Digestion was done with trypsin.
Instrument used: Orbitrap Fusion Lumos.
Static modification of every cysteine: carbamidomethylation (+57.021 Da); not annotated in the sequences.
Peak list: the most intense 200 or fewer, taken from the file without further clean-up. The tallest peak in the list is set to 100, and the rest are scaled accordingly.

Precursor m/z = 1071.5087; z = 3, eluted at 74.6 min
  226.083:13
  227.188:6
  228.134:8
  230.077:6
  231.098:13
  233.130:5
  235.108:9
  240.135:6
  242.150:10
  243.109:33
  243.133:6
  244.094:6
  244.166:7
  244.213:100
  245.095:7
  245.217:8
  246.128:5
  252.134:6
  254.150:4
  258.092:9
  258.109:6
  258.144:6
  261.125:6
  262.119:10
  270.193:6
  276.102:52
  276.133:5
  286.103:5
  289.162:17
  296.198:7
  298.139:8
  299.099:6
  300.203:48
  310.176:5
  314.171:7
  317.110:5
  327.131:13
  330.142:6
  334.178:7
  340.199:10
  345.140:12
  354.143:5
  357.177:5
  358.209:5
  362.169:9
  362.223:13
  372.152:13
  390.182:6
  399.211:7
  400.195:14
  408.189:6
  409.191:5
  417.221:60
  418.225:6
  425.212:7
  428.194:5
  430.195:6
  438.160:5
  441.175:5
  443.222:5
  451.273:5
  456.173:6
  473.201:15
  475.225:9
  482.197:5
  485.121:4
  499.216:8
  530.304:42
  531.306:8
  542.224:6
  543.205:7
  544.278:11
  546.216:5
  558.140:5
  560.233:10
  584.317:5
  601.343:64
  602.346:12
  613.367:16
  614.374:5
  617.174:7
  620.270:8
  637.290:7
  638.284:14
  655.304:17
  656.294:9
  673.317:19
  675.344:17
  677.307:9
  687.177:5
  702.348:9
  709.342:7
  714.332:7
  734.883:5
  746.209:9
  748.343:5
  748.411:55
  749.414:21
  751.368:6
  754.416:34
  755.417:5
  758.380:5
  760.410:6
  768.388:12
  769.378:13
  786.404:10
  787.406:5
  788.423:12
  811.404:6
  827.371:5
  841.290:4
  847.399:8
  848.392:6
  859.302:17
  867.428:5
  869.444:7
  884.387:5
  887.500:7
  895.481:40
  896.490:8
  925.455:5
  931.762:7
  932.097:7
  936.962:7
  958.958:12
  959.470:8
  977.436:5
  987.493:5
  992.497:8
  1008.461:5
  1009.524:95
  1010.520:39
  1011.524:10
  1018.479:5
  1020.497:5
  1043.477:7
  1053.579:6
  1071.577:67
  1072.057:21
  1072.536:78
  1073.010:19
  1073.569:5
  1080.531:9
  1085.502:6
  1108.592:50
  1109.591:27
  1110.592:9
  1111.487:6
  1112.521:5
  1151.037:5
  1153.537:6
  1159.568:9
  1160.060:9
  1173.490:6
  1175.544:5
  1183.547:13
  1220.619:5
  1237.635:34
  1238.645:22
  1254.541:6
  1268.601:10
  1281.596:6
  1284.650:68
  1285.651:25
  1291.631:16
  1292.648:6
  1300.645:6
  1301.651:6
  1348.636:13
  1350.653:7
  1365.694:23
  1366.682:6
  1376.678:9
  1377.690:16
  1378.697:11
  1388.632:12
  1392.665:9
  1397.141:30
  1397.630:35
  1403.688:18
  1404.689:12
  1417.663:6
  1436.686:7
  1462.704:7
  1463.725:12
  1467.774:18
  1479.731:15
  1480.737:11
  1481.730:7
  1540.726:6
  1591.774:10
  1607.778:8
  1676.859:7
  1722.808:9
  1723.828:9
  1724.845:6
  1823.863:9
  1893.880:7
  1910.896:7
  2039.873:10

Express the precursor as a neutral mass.
Neutral mass = 3 × (m/z − 1.00728) = 3211.504 Da.

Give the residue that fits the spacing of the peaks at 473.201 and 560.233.
gap=87.032; residue=serine (S); residue mass=87.032

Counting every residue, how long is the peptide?
28 amino acid residues.

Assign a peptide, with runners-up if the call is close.
TENQSLISNDSLSTDQNQEVNFFAIQNR
Match probability: 99%

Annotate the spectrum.
y2 289.16, y3 417.22, y4 530.30, y5 601.34, y6 748.41, y7 895.48, y8 1009.52, y9 1108.59, y10 1237.64, y11 1365.69, y12 1479.73, y14 1722.81, y15 1823.86, y16 1910.90, b2 231.10, b3 345.14, b4 473.20, b5 560.23, b6 673.32, b7 786.40, y3-H2O 399.21, y3-NH3 400.20, y5-NH3 584.32, y8-NH3 992.50, y10-NH3 1220.62, y12-NH3 1462.70, y16-NH3 1893.88, b3-H2O 327.13, b4-NH3 456.17, b5-H2O 542.22, b5-NH3 543.21, b6-H2O 655.30, b6-NH3 656.29, b7-H2O 768.39, b7-NH3 769.38, EN-H2O internal 226.08, ND internal 230.08, IQ internal 242.15, NQ internal 243.11, EN internal 244.09, QE internal 258.11, NF internal 262.12, SND-H2O internal 299.10, SND internal 317.11, NQS internal 330.14, ENQ-H2O internal 354.14, QEV internal 357.18, ENQ internal 372.15, NFF internal 409.19, ISND internal 430.20, y3 M+1 418.23, y4 M+1 531.31, y5 M+1 602.35, y6 M+1 749.41, b7 M+1 787.41, y7 M+1 896.49, y8 M+1 1010.52, y8 M+2 1011.52, y9 M+1 1109.59, y9 M+2 1110.59, y10 M+1 1238.65, y12 M+1 1480.74, y12 M+2 1481.73

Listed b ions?
b2, b3, b4, b5, b6 and b7.

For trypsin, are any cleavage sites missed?
Count: 0.

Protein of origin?
Transmembrane protein (EHI_075200, B1N4P2), residues 224 to 251.

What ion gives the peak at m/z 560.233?
Assignment for m/z 560.233: b5, i.e. the first 5 residues (TENQS), charge 1+.